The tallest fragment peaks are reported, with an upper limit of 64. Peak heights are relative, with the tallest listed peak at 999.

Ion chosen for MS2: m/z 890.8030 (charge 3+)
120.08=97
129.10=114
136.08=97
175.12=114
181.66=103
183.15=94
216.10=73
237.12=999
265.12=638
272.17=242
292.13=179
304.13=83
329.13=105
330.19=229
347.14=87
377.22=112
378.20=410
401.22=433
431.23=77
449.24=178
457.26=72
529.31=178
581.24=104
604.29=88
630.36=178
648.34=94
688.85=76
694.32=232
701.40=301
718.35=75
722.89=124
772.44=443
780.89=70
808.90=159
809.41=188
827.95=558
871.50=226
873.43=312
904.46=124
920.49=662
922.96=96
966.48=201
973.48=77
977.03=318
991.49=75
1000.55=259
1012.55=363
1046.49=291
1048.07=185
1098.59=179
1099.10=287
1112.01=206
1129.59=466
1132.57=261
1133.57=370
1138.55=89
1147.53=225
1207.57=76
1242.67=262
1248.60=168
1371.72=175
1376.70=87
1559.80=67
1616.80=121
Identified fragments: y1 175.12, y2 272.17, y3 401.22, y13^2 722.89, y15^2 827.95, y17^2 920.49, y18^2 977.03, y19^2 1012.55, y20^2 1048.07, y21^2 1098.59, b7 718.35, y11-18 1242.67, immonium F 120.08, y21^2 M+1 1099.10
What it could be: {"LDVM[Oxidation]TAALGQPLPSTVATFSRPEPR": "90%"}
Precursor mass error: +0.9 ppm; Matched intensity: 29%; Cleavages seen: 10 of 24; Measured neutral mass: 2669.387 Da; Order not fixed by the main ion series: L1-M4, G9-Q10, P11-L12, P13-P22
Likely also present: TYLAMC[Carbamidomethyl]SVEGGMEIEEVAATKPER/3 at m/z 891.09, with b2 265.12, b3 378.20, b4 449.24, y4 529.31, y5 630.36, y6 701.40, y7 772.44, y8 871.50, y9 1000.55, y10 1129.59, y12 1371.72, y15 1616.80

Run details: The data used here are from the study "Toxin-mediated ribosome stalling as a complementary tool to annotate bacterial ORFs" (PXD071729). The analysed material came from Mycobacterium tuberculosis H37Rv. Cleaved with trypsin. MS instrument: Orbitrap Eclipse.